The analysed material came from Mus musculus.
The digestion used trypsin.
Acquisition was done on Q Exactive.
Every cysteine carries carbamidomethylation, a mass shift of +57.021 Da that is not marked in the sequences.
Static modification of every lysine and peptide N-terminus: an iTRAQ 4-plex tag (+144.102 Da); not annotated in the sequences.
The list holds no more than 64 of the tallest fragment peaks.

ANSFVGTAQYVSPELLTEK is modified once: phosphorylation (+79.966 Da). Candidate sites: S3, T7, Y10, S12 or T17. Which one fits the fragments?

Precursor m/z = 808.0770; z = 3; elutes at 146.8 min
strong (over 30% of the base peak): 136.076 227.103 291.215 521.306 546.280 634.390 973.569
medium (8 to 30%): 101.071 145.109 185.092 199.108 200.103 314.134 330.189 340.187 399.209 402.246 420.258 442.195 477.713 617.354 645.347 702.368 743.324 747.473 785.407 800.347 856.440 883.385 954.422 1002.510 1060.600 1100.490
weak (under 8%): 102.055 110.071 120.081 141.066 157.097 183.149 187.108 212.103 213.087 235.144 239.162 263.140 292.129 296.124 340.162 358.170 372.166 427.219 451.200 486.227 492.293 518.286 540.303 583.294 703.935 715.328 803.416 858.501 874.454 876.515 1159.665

The modification resides on S3; written in full, ANS(+79.97)FVGTAQYVSPELLTEK. The ion evidence from b(5) at 743.324 and b(6) at 800.347 matches a modified S3 and not a modification on T7. The site that agrees with b(5) at 743.324, b(6) at 800.347 and b(9) at 1100.490 is S3 and not Y10. The assignment to S3 agrees with b(5) at 743.324, b(6) at 800.347 and y(8) at 1060.600, while the assignment to S12 does not.

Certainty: 99%
Assignments:
immonium Q	101.071
immonium E	102.055
immonium F	120.081
immonium Y	136.076
whole tag	145.109
internal VG	157.097
internal SP	185.092
internal VS	187.108
internal PE-CO	199.108
internal AQ	200.103
internal PE	227.103
internal YV-CO	235.144
internal YV	263.140
y(1)	291.215
internal QY	292.129
internal SPE-H2O	296.124
internal SPE	314.134
b(2)	330.189
internal PEL	340.187
internal GTAQ	358.170
b(3)-H3PO4	399.209
y(2)-H2O	402.246
y(2)	420.258
internal SPEL	427.219
y(3)	521.306
b(4)-H3PO4	546.280
y(4)	634.390
b(5)-H3PO4	645.347
b(6)-H3PO4	702.368
a(5)	715.328
b(5)	743.324
y(5)	747.473
b(6)	800.347
b(7)-H3PO4	803.416
y(6)-H2O	858.501
b(8)-H3PO4	874.454
y(6)	876.515
b(7)-H2O	883.385
b(8)-H2O	954.422
y(7)	973.569
b(9)-H3PO4	1002.510
y(8)	1060.600
b(9)	1100.490
y(9)	1159.665